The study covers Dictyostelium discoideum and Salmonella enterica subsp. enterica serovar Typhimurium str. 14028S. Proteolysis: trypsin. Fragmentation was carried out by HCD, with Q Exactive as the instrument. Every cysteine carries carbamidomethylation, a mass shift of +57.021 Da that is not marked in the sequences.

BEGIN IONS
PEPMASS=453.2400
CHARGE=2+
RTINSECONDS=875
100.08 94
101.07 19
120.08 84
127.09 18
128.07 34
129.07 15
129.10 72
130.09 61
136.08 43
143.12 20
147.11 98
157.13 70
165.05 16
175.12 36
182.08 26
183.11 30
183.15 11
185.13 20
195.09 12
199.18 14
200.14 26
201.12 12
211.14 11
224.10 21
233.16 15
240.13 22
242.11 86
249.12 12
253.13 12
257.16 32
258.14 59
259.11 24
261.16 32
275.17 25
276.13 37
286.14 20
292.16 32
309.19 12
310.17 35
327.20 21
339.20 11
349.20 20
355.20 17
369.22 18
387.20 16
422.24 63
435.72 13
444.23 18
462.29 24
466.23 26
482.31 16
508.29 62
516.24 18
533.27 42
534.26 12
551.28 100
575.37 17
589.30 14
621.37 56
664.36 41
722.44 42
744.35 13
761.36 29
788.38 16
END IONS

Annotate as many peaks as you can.
a1	100.08
Q immonium	101.07
F immonium	120.08
b1	128.07
y1-H2O	129.10
y1-NH3	130.09
y1	147.11
b2-H2O	224.10
b2	242.11
y2-H2O	257.16
y2-NH3	258.14
y2	275.17
int FQ	276.13
a3	327.20
b3	355.20
y3	422.24
p-H2O++	444.23
b4-H2O	466.23
y4-H2O	533.27
y4	551.28
y5	664.36

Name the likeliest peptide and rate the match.
(+27.99)-VNIEFQK, 0.90